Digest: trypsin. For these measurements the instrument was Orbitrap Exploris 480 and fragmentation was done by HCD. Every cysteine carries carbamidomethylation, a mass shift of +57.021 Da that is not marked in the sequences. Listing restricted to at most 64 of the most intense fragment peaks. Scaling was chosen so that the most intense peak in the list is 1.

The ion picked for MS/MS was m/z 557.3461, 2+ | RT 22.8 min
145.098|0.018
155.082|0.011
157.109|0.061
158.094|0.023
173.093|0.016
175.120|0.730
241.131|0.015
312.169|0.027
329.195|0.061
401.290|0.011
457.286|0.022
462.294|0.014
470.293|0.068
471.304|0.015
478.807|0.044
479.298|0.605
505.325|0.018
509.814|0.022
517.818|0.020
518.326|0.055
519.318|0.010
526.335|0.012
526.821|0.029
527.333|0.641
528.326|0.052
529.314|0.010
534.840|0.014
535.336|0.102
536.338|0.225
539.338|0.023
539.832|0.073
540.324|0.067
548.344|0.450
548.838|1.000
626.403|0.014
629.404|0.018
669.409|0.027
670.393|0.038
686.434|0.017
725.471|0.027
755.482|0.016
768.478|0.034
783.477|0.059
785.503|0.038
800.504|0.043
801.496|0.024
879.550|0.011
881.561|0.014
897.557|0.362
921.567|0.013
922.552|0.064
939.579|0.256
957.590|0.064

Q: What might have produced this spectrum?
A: ATRVEILRR
Posterior probability: 99%

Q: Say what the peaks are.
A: 145.098 (a(2)), 155.082 (b(2)-H2O), 157.109 (y(1)-H2O), 158.094 (y(1)-NH3), 173.093 (b(2)), 175.120 (y(1)), 312.169 (b(3)-NH3), 329.195 (b(3)), 470.293 (b(8) 2+), 471.304 (y(7) 2+), 548.344 (parent-H2O 2+), 548.838 (parent-NH3 2+), 669.409 (y(5)-NH3), 670.393 (b(6)), 686.434 (y(5)), 755.482 (a(7)), 768.478 (y(6)-NH3), 783.477 (b(7)), 785.503 (y(6)), 921.567 (b(8)-H2O), 922.552 (b(8)-NH3), 939.579 (b(8))

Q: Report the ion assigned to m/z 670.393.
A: m/z 670.393: b(6), the first 6 residues (ATRVEI), charge 1+.

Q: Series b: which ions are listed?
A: b2, b3, b6, b7 and b8.

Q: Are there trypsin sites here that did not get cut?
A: The sequence shows 2: after R3 and R8.

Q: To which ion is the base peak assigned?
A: m/z 548.838, ion parent-NH3 2+, the whole peptide after loss of ammonia.